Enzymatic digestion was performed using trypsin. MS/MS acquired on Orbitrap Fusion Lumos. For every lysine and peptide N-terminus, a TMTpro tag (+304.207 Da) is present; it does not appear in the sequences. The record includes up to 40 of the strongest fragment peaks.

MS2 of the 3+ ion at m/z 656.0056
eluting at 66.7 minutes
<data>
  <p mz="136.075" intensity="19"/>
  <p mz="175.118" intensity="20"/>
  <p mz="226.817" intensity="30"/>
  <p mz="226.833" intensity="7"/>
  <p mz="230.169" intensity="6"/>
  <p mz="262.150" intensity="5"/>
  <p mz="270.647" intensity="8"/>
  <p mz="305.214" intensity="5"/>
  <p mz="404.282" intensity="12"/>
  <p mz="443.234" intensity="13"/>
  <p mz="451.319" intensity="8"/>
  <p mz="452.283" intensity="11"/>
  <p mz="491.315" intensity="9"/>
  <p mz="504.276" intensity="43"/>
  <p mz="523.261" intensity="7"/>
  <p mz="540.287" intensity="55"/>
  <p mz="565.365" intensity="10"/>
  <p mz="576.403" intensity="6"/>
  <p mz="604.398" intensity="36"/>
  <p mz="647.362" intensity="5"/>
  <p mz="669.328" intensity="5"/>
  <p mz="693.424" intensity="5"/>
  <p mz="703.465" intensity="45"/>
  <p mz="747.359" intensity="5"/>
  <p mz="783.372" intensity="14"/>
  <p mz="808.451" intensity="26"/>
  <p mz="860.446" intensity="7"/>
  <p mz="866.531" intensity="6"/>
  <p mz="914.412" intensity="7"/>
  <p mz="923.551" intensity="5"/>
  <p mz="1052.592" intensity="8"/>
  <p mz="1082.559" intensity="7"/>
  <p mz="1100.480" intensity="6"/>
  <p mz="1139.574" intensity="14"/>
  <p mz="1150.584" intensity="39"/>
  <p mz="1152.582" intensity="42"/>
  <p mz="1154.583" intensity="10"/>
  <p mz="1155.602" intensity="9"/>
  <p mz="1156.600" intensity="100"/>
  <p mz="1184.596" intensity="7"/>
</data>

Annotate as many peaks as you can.
175.118 = y_1 +R; 443.234 = y_4 +PGN; 540.287 = y_5 +P; 270.647 = y_5²⁺; 669.328 = y_6 +E; 783.372 = y_7 +N; 914.412 = y_8 +M; 1100.480 = y_10 +GQ(+0.98); 404.282 = b_1 +V; 491.315 = b_2 +S; 604.398 = b_3 +L; 703.465 = b_4 +V; 866.531 = b_5 +Y; 923.551 = b_6 +G; 1052.592 = b_7 +Q(+0.98); 523.261 = y_5-NH3; 576.403 = a_3; 136.075 = imm Y; 305.214 = cleaved tag

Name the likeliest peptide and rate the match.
{"VSLVYGQ(+0.98)MNEPPGNR": "99%"}

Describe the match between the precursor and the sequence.
m/z (calc) = 656.0056; error = 0.0 ppm.

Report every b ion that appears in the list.
b1, b2, b3, b4, b5, b6 and b7.

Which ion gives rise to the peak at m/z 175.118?
Peak m/z 175.118 -> y_1: the last residue (R), charge 1+.

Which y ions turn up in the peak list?
y1, y4, y5, y6, y7, y8 and y10.